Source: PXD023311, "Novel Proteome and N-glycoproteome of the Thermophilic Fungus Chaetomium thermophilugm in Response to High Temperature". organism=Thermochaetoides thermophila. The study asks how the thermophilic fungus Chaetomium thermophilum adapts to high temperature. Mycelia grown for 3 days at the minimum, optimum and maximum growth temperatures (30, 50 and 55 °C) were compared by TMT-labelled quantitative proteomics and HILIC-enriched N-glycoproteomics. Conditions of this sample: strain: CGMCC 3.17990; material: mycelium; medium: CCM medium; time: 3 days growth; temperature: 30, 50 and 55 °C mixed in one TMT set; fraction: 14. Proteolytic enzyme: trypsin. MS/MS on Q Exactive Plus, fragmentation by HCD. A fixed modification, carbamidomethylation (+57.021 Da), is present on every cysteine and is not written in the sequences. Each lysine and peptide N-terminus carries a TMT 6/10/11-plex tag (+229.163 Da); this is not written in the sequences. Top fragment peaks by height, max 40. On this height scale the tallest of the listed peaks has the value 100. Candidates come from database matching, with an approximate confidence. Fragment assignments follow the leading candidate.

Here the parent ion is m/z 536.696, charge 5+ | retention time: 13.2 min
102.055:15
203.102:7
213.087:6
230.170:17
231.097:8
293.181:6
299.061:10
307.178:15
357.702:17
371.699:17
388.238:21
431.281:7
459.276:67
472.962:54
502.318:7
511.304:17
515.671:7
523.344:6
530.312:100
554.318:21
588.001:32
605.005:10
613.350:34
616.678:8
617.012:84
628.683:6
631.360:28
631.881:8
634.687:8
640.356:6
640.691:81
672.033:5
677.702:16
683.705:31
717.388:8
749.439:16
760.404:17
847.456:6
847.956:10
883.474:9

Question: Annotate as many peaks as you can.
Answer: 102.06 Imm-E | 203.10 internal TE-28 | 213.09 internal TE-18 | 230.17 tag ion | 231.10 internal TE | 388.24 b2 | 431.28 a3 | 459.28 b3 | 472.96 y8^3+ | 502.32 a4 | 511.30 y9^3+ | 523.34 y2 | 530.31 b4 | 554.32 y10^3+ | 588.00 y11^3+ | 613.35 b5-18 | 617.01 y12^3+ | 631.36 b5 | 640.69 y13^3+ | 683.71 y14^3+ | 717.39 y15^3+ | 749.44 y4 | 760.40 b6

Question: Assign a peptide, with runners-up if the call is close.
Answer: SAAATEASTEDKPGRPEFK (99%)

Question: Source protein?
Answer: Thioredoxin-like protein (CTHT_0014430, G0S1Q4, Chaetomium thermophilum), residues 33 to 51.

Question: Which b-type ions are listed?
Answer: b2, b3, b4, b5 and b6.